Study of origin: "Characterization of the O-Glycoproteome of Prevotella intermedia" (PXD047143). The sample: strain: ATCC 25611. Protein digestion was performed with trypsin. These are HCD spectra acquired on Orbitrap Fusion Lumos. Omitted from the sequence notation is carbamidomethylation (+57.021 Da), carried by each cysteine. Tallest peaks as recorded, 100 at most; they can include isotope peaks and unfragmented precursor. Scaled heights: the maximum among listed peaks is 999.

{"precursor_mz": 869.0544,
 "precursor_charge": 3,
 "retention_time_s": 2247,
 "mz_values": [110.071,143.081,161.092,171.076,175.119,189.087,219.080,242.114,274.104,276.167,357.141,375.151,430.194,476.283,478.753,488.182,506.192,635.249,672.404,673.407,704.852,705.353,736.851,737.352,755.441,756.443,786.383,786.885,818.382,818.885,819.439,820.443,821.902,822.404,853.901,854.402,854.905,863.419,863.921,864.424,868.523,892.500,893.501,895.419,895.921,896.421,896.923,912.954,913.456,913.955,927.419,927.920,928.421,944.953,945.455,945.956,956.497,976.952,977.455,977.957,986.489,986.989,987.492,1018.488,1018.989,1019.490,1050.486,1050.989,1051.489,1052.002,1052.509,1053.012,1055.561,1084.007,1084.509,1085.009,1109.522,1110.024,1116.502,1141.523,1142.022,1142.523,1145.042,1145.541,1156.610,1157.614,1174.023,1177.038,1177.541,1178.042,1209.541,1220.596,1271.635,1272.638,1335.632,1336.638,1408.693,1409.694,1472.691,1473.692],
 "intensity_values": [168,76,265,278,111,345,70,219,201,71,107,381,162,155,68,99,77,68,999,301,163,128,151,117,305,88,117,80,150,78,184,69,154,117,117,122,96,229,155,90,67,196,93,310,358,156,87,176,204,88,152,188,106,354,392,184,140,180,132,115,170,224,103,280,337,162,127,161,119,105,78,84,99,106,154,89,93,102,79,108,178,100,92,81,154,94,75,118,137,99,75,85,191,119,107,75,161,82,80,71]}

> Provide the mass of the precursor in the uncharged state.
That works out to 2604.141 Da: (m/z − 1.00728) × 3.

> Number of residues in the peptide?
Its length is 22 residues.

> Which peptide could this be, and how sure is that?
TSADMFVM[Oxidation]AYHDTYHM[Oxidation]PVSITR
Match confidence: 99%

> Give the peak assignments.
[(110.071, "imm. H"), (161.092, "a2"), (171.076, "b2-H2O"), (175.119, "y1"), (189.087, "b2"), (219.080, "internal M[Oxidation]A"), (242.114, "b3-H2O"), (274.104, "internal SAD"), (276.167, "y2"), (357.141, "b4-H2O"), (375.151, "b4"), (476.283, "y4"), (478.753, "y8^2+"), (488.182, "b5-H2O"), (506.192, "b5"), (635.249, "b6-H2O"), (672.404, "y6"), (673.407, "y6 M+1"), (704.852, "y12-CH4SO^2+"), (705.353, "y12-CH4SO^2+ M+1"), (736.851, "y12^2+"), (737.352, "y12^2+ M+1"), (755.441, "y7-CH4SO"), (756.443, "y7-CH4SO M+1"), (786.383, "y13-CH4SO^2+"), (786.885, "y13-CH4SO^2+ M+1"), (818.382, "y13^2+"), (818.885, "y13^2+ M+1"), (819.439, "y7"), (820.443, "y7 M+1"), (821.902, "y14-CH4SO^2+"), (822.404, "y14-CH4SO^2+ M+1"), (853.901, "y14^2+"), (854.402, "y14^2+ M+1"), (854.905, "y14^2+ M+2"), (892.500, "y8-CH4SO"), (893.501, "y8-CH4SO M+1"), (895.419, "y15-CH4SO^2+"), (895.921, "y15-CH4SO^2+ M+1"), (896.421, "y15-CH4SO^2+ M+2"), (896.923, "y15-CH4SO^2+ M+3"), (927.419, "y15^2+"), (927.920, "y15^2+ M+1"), (928.421, "y15^2+ M+2"), (944.953, "y16-CH4SO^2+"), (945.455, "y16-CH4SO^2+ M+1"), (945.956, "y16-CH4SO^2+ M+2"), (956.497, "y8"), (976.952, "y16^2+"), (977.455, "y16^2+ M+1"), (977.957, "y16^2+ M+2"), (1018.488, "y17-CH4SO^2+"), (1018.989, "y17-CH4SO^2+ M+1"), (1019.490, "y17-CH4SO^2+ M+2"), (1050.486, "y17^2+"), (1050.989, "y17^2+ M+1"), (1051.489, "y17^2+ M+2"), (1055.561, "y9-CH4SO"), (1156.610, "y10-CH4SO"), (1157.614, "y10-CH4SO M+1"), (1271.635, "y11-CH4SO"), (1272.638, "y11-CH4SO M+1"), (1335.632, "y11"), (1336.638, "y11 M+1"), (1408.693, "y12-CH4SO"), (1409.694, "y12-CH4SO M+1"), (1472.691, "y12"), (1473.692, "y12 M+1")]

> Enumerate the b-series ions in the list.
b2, b4 and b5.